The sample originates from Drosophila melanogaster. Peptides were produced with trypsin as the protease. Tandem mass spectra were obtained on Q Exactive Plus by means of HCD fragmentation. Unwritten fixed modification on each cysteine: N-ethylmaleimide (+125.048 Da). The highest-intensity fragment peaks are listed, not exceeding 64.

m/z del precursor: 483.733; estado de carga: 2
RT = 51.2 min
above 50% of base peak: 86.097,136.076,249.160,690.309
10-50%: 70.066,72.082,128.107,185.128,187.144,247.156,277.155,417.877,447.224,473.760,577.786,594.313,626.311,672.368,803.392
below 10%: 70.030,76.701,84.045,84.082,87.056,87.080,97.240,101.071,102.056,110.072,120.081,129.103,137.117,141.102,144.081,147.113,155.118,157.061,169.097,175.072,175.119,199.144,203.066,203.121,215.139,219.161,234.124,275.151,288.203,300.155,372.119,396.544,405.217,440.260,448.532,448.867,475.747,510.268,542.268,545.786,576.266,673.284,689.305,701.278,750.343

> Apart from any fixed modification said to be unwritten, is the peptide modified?
Yes, the peptide is modified: a heavy SILAC label on R7.

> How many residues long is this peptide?
The peptide is 7 residues long.

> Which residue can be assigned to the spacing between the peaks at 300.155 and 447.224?
That is a gap of 147.069, so it matches phenylalanine (F) (residue mass 147.068).

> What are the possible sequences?
  YLNEFDR[Label:13C(6)15N(4)], secure

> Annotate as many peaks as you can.
mz,ion
84.05,Imm-E-H2O
86.10,Imm-L/I
87.06,Imm-N
102.06,Imm-E
120.08,Imm-F
136.08,Imm-Y
185.13,y1+
249.16,a2+
277.16,b2+
300.16,y2+
447.22,y3+
576.27,y4+
673.28,y5-NH3+
690.31,y5+
803.39,y6+

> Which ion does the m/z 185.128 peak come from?
That's y1+ at m/z 185.128, in other words the last residue (R), charge 1+.